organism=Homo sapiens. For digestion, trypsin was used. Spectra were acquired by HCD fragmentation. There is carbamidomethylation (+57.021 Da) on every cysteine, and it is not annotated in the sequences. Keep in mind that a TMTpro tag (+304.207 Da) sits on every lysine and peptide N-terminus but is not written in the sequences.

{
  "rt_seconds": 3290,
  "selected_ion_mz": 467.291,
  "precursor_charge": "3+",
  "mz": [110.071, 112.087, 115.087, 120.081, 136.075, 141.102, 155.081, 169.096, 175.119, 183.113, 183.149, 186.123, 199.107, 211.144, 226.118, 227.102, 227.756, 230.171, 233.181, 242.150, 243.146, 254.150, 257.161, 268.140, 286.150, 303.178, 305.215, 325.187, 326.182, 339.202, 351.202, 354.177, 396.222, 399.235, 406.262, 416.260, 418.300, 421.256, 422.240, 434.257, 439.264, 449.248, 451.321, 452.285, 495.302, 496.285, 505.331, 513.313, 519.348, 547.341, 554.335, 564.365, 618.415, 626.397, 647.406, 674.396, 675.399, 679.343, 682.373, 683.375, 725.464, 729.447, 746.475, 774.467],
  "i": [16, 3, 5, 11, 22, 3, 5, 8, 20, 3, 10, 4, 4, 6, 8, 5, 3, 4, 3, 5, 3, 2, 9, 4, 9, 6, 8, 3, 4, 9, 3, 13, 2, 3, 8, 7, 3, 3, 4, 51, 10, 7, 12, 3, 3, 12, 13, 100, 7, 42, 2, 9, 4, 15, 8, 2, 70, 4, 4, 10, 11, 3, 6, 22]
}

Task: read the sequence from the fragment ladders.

Since the precursor at m/z 467.291 has charge 3+, its neutral mass is 1398.851 Da.

The y-ion series, read from the C-terminus, with a start of 19.018 (water plus a proton):
y1 175.119: +156.101 = R
y2 303.178: +128.059 = Q
y3 416.260: +113.082 = L/I
y4 513.313: +97.053 = P
y5 626.397: +113.084 = L/I
y6 725.464: +99.067 = V
From the final y ion to the whole peptide (MH+): 674.39 = a gap, left open

From a start of one proton (1.007), the b ions read from the N-terminal end:
b1 434.257: +433.250 = E with the terminal +304.21
b2 547.341: +113.084 = L/I
b3 675.399: +128.058 = Q
b4 774.467: +99.068 = V

The peptide comes out as EIQVIPLQR, calculated mass 1398.852 Da. Note that the steps do not separate L from I.

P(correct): 0.99
Labelled peaks: 112.087 -> imm(R-17), 175.119 -> y_1, 183.149 -> int IP-28, 211.144 -> int IP, 242.150 -> int IQ, 257.161 -> y_4(2+), 286.150 -> y_2-17, 303.178 -> y_2, 305.215 -> tag ion, 339.202 -> int PLQ, 399.235 -> y_3-17, 406.262 -> a_1, 416.260 -> y_3, 434.257 -> b_1, 452.285 -> int IPLQ, 495.302 -> y_4-18, 496.285 -> y_4-17, 513.313 -> y_4, 519.348 -> a_2, 547.341 -> b_2, 626.397 -> y_5, 647.406 -> a_3, 675.399 -> b_3, 725.464 -> y_6, 746.475 -> a_4, 774.467 -> b_4